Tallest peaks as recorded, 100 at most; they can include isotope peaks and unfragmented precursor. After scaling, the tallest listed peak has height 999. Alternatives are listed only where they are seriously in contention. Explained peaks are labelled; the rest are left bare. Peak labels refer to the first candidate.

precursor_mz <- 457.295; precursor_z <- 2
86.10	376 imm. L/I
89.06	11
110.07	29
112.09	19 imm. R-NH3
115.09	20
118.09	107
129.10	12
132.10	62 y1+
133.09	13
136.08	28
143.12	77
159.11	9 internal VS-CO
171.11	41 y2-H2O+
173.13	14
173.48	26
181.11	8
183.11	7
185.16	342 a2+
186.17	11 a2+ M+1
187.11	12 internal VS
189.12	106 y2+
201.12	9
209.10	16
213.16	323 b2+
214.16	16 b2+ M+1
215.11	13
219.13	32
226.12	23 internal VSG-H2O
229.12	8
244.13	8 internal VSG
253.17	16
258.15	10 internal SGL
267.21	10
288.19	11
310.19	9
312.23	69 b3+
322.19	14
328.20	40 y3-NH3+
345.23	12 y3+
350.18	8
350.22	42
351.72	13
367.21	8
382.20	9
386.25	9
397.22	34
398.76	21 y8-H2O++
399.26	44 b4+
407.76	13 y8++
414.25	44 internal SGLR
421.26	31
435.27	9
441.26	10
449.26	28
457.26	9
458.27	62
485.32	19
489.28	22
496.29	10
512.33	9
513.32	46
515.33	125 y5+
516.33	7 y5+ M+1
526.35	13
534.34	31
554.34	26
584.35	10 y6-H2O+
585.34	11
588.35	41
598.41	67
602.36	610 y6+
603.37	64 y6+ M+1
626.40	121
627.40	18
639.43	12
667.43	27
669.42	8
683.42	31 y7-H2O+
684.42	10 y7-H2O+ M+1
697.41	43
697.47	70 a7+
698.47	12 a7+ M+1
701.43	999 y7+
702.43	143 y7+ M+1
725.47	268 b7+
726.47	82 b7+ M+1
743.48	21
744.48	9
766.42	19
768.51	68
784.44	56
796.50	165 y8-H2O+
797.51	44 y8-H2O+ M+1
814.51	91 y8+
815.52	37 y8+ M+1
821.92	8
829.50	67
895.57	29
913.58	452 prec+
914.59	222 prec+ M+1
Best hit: VLVSGLRGL (99%)
PTMs: none
Chemical formula: C41H76N12O11
Calculated monoisotopic mass: 912.5757 Da
Backbone bonds with an ion: 7 of 8
Species: Homo sapiens
Order taken from the database: G5-L6

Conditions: The sample derives from Homo sapiens. Experimental condition: run type: fraction series; strain: SK-N-MC expressing HLA-A*02:01; material: cells; health: Ewing sarcoma; treatment: untreated; extract: HLA class I peptides (bb7.2 immunoprecipitation); fraction: 4. The experiment did not involve protease digestion of the sample. Measured on Orbitrap Fusion.